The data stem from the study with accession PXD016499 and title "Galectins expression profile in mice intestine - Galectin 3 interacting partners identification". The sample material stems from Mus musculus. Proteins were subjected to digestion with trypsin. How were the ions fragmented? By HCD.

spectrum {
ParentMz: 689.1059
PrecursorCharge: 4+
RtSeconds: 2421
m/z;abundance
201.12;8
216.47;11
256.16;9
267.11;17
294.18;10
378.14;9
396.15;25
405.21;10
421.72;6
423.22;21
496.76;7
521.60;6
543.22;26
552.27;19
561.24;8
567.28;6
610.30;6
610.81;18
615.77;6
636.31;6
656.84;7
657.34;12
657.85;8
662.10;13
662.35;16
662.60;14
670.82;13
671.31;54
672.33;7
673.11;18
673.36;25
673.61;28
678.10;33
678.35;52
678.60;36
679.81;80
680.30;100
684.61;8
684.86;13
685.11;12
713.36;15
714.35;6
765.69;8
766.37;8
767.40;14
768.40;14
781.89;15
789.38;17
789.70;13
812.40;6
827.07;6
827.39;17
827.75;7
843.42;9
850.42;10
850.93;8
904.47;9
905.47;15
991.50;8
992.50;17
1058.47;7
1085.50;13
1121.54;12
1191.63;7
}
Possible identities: none found